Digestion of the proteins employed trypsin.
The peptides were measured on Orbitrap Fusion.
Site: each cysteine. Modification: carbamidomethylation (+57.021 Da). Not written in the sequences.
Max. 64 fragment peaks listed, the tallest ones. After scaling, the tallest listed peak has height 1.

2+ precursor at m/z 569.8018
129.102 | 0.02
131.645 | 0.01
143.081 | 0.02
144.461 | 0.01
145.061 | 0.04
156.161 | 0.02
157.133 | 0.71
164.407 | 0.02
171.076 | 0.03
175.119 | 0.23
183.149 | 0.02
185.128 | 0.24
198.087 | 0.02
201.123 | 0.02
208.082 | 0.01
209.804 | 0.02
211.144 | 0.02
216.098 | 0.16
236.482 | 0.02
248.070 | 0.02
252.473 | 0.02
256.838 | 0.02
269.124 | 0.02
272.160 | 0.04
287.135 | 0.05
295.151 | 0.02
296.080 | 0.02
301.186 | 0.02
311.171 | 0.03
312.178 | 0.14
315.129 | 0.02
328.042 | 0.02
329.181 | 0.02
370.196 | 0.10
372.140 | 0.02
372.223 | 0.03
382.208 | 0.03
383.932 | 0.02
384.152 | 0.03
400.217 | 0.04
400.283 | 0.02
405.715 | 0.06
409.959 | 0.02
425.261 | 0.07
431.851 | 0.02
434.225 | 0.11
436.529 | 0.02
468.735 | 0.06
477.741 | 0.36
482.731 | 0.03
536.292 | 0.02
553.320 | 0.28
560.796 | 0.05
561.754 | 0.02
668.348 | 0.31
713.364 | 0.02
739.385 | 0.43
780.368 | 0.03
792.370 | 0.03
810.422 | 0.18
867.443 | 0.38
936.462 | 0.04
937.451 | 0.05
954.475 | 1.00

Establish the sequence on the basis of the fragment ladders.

The 2+ precursor ion, m/z 569.8018, has neutral mass 1137.589 Da.

y fragments, read from the C-terminus, starting with one water and one proton (19.018):
y1 175.119: +156.101 = R
y2 312.178: +137.059 = H
y3 425.261: +113.083 = L/I
y4 553.320: +128.059 = Q
y5 668.348: +115.028 = D
y6 739.385: +71.037 = A
y7 810.422: +71.037 = A
y8 867.443: +57.021 = G
y9 954.475: +87.032 = S
Final y -> MH+: 184.12 = possibly A + L/I (order not shown)

b series read N-terminus first; origin at a proton (1.007):
b2 185.128: +184.121 = possibly A + L/I (order not shown)
b3 272.160: +87.032 = S
b4 329.181: +57.021 = G
b5 400.217: +71.036 = A

Together the steps give <184.121>SGAADQLHR, with each open stretch written as its mass. L is written for L/I.

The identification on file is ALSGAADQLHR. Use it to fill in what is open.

184.121 = AL (calculated 184.121)
Calculated mass 1137.589 Da; observed 1137.589 Da.

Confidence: 99%
Ions assigned:
* 175.119 = y1
* 312.178 = y2
* 425.261 = y3
* 553.320 = y4
* 668.348 = y5
* 739.385 = y6
* 370.196 = y6(2+)
* 810.422 = y7
* 405.715 = y7(2+)
* 867.443 = y8
* 434.225 = y8(2+)
* 954.475 = y9
* 477.741 = y9(2+)
* 185.128 = b2
* 272.160 = b3
* 329.181 = b4
* 400.217 = b5
* 295.151 = y2-NH3
* 536.292 = y4-NH3
* 936.462 = y9-H2O
* 937.451 = y9-NH3
* 468.735 = y9-H2O(2+)
* 311.171 = b4-H2O
* 382.208 = b5-H2O
* 157.133 = a2
* 301.186 = a4
* 372.223 = a5
* 560.796 = precursor-H2O(2+)
* 143.081 = internal-AA
* 145.061 = internal-SG
* 198.087 = internal-SGA-H2O
* 201.123 = internal-LS
* 216.098 = internal-SGA
* 287.135 = internal-SGAA
* 315.129 = internal-ADQ